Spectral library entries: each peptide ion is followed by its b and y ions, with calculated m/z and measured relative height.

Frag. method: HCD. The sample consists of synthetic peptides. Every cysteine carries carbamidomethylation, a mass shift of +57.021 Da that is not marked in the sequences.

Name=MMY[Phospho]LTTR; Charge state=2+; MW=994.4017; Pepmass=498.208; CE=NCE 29
 m/z (Th)   rel_int       Ion
  175.119       110        y1
  263.088       110        b2
  276.167        60        y2
  377.214       140        y3
  432.688       320      y6++
  490.298       230        y4
  506.118       120        b3
  619.202        20        b4
  733.328       999        y5
  864.369       709        y6

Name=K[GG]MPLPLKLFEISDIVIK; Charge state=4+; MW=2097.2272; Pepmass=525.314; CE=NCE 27
 m/z (Th)   rel_int       Ion
  147.113        50        y1
  236.123        60      b3++
  260.197        60        y2
  337.708        50      y6++
  359.265        90        y3
  374.186       290        b2
  394.250        20      y7++
  471.238       160        b3
  472.349       100        y4
  505.645       180    y13+++
  575.690        50    y15+++
  584.322       120        b4
  587.376       150        y5
  591.857        50      b9++
  652.895        90     y11++
  656.378       290     b10++
  674.408       470        y6
  712.920        50     b11++
  757.963       999     y13++
  787.492       100        y7
  794.459        30        b6
  813.950        30     b13++
  863.032       130     y15++
  916.535        40        y8
  928.552        30     y16++
 1035.638        20        b8
 1063.603        80        y9
 1176.688        50       y10

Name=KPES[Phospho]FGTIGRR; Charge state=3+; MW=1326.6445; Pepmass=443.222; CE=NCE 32
 m/z (Th)   rel_int       Ion
  175.119       999        y1
  226.155       310        b2
  251.166       184      y4++
  301.690       103      y5++
  330.201       230      y6++
  388.242       241        y3
  403.735       792      y7++
  487.234       138      y8++
  501.326       115        y4
  600.282       608     y10++
  659.395       172        y6

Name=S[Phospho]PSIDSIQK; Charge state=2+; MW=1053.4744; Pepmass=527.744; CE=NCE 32
 m/z (Th)   rel_int       Ion
  147.113       719        y1
  265.058       200        b2
  275.171       330        y2
  388.255        80        y3
  444.245       290      y8++
  475.287       350        y4
  580.201        50        b5
  590.314       999        y5
  703.398       689        y6
  790.430       410        y7

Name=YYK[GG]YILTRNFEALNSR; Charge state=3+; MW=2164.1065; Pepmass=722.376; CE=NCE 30
 m/z (Th)   rel_int       Ion
  175.119        10        y1
  327.134        40        b2
  376.194        10        y3
  489.278        20        y4
  553.789        40      y9++
  560.315        60        y5
  569.272       180        b3
  604.313       120     y10++
  608.330        10      b8++
  660.855       270     y11++
  665.351        20      b9++
  689.358        50        y6
  717.397       370     y12++
  732.335        30        b4
  798.928       999     y13++
  836.426        20        y7
  845.419        30        b5
  919.997       729     y14++
  950.469        30        y8
  958.503        10        b6
 1001.529       160     y15++

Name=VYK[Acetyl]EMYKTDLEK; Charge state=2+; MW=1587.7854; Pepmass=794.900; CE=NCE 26
 m/z (Th)   rel_int       Ion
  147.113       320        y1
  263.139        50        b2
  276.155       190        y2
  389.239       200        y3
  433.245       290        b3
  562.287       200        b4
  605.314       100        y5
  663.834       999     y10++
  733.409       150        y6
  745.366       849     y11++
  896.472       210        y7
 1027.513       400        y8
 1156.555       529        y9
 1200.561       180        b9
 1313.645        90       b10
 1326.661       320       y10
 1442.687       180       b11

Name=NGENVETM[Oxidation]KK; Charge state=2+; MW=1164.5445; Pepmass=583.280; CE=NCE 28
 m/z (Th)   rel_int       Ion
  147.113       200        y1
  172.072       420        b2
  275.208       100        y2
  301.114       669        b3
  415.157       250        b4
  422.243        90        y3
  433.226       190      y7++
  497.747       300      y8++
  514.226       220        b5
  523.291       310        y4
  526.258       869      y9++
  652.333       839        y5
  751.402       410        y6
  865.445       999        y7
  994.487       200        y8
 1051.509        40        y9